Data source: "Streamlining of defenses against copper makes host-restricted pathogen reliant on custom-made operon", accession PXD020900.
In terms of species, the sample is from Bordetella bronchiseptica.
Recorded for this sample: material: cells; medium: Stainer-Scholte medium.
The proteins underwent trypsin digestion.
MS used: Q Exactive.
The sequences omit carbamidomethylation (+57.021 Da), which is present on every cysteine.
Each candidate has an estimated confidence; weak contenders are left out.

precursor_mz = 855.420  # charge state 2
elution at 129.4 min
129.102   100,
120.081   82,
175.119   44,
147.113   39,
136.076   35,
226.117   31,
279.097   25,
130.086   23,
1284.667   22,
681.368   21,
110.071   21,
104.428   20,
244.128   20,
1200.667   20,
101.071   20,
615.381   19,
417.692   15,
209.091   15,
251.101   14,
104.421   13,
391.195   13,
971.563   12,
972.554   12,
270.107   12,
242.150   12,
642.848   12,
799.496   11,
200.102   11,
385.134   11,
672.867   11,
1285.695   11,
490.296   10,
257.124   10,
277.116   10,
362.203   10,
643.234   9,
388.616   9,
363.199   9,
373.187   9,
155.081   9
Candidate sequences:
1) YDFPGDDTPIVKGSAK, 0.90
Modified residues: none
Bonds covered: 6 of 15
Measured neutral mass: 1708.825 Da
Ion assignments: y1 147.11, y4 362.20, y5 490.30, y8 799.50, y13 1284.67, y13++ 642.85, b2 279.10, y1-H2O 129.10, y1-NH3 130.09, a2 251.10, int(PGD) 270.11, int(PGDD) 385.13, immonium F 120.08, immonium Y 136.08